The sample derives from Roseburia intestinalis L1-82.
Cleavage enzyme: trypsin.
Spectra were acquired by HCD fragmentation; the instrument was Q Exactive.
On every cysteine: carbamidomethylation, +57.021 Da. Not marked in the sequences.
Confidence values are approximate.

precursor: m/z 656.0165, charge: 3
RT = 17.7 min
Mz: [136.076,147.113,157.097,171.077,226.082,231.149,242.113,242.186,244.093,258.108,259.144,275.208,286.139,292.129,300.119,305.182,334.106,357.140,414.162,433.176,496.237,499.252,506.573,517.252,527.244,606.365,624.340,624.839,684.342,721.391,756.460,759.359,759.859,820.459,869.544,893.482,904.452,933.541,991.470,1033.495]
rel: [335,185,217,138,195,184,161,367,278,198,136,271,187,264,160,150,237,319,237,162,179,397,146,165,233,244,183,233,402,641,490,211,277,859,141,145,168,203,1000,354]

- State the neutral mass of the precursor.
  1965.028 Da, obtained as 3 × (m/z − 1.00728).

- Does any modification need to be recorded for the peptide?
  Yes. The peptide carries the following: oxidation on M13.

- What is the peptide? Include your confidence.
  LKEQYQNEIVDAM[Oxidation]IKK
Est. probability: 0.99

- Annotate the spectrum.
  147.113 = y1 +K; 275.208 = y2 +K; 606.365 = y5 +AM[Oxidation]I; 721.391 = y6 +D; 820.459 = y7 +V; 933.541 = y8 +I; 242.186 = b2 +LK; 904.452 = b7; 1033.495 = b8 +E; 517.252 = b8 2+; 756.460 = y7-CH4SO; 869.544 = y8-CH4SO; 286.139 = internal VDA; 334.106 = internal DAM[Oxidation]; 433.176 = internal VDAM[Oxidation]; 136.076 = immonium Y

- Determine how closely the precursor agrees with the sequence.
  The deviation from the calculated m/z of 656.0153 is +1.8 ppm.

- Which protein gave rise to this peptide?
  Large ribosomal subunit protein uL5 (rplE, C7GCZ3), residues 4 to 19.

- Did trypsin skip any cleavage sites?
  Missed after K2 and K15; count 2.

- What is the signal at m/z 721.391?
  m/z 721.391 is identified as y6, representing the last 6 residues (DAMIKK), charge 1+.